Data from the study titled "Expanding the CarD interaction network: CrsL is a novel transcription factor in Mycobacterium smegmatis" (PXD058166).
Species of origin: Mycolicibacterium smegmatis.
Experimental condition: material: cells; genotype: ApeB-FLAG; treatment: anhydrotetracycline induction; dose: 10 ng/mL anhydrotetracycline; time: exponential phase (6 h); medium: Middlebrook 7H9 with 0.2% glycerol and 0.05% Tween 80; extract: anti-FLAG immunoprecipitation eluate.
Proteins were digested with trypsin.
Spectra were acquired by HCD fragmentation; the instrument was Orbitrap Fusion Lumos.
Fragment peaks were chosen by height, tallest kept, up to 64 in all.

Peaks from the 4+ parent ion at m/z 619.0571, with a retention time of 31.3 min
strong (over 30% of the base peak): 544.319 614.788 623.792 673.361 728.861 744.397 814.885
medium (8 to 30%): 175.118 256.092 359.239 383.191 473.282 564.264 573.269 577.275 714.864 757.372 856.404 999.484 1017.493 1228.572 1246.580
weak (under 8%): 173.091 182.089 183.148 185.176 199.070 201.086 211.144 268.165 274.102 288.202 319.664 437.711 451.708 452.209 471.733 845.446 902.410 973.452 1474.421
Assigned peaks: 175.118 -> y1, 288.202 -> y2, 359.239 -> y3, 473.282 -> y4, 544.319 -> y5, 673.361 -> y6, 744.397 -> y7, 845.446 -> y8, 1017.493 -> y10, 902.410 -> b8, 451.708 -> b8^2+, 973.452 -> b9, 573.269 -> b11^2+, 1246.580 -> b12, 623.792 -> b12^2+, 728.861 -> b14^2+, 757.372 -> b15^2+, 814.885 -> b16^2+, 577.275 -> b17^3+, 471.733 -> y9-18^2+, 999.484 -> y10-18, 564.264 -> b11-18^2+, 1228.572 -> b12-18, 614.788 -> b12-18^2+, 856.404 -> b17-18^2+, 173.091 -> internal-AT, 183.148 -> internal-PI-28, 201.086 -> internal-AE, 211.144 -> internal-PI, 256.092 -> internal-GDT-18, 268.165 -> internal-PIG, 274.102 -> internal-GDT, 383.191 -> internal-PIGD, 452.209 -> b8^2+ M+1
Putative peptide: DIDHVNAHATATPIGDTAEANALR (99%)
Modified residues: none
Elemental formula: C103H165N33O38
Calculated monoisotopic mass: 2472.1993 Da
Mass error: -0.0 ppm
Share of listed intensity explained: 95%
Cleavages seen: 14 of 23
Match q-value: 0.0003
Species: Mycolicibacterium smegmatis
Residues whose order the peaks leave open: D1-H8, T10-A11, P13-I14